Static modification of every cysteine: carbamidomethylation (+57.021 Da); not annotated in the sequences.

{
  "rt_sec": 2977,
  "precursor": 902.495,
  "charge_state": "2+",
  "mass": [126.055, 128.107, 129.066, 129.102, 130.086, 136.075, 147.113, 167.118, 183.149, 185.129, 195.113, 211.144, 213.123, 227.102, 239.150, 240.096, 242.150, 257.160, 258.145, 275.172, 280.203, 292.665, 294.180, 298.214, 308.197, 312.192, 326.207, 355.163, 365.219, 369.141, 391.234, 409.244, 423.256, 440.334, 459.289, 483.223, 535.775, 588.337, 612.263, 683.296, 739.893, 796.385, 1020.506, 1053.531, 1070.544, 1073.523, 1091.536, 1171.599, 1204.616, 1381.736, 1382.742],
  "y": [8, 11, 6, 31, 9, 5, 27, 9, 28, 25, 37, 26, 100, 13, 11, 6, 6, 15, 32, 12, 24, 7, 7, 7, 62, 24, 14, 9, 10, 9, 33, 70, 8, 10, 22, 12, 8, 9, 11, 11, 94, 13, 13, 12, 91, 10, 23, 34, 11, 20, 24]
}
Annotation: 128.107 = a1 | 129.102 = y1-H2O | 130.086 = y1-NH3 | 147.113 = y1 | 183.149 = LP-CO internal | 185.129 = a2 | 195.113 = b2-H2O | 211.144 = LP internal | 213.123 = b2 | 227.102 = PE internal | 242.150 = LQ internal | 257.160 = y2-H2O | 258.145 = y2-NH3 | 275.172 = y2 | 294.180 = PLT-H2O internal | 298.214 = a3 | 308.197 = b3-H2O | 312.192 = PLT internal | 326.207 = b3 | 355.163 = PEQ internal | 365.219 = GLPP internal | 409.244 = PPLT internal | 423.256 = b4 | 459.289 = y4 | 535.775 = y9++ | 588.337 = y5 | 612.263 = PEQQE internal | 683.296 = PEQQEA internal | 739.893 = y13++ | 1053.531 = y9-NH3 | 1070.544 = y9 | 1171.599 = y10 | 1381.736 = y12 | 1382.742 = y12 M+1
Top hit: (ac)-LGLPPLTPEQQEALQK, 0.75

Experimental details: Sample organism: Homo sapiens. Conditions of this sample: strain: Flp-In T-REx HEK293; material: cell lysate; genotype: stable expression of EGFP-CALCOCO1; treatment: bait: EGFP-CALCOCO1; extract: GFP immunoprecipitate. Enzyme: trypsin. Peptides were fragmented with HCD and the spectra were recorded on Q Exactive.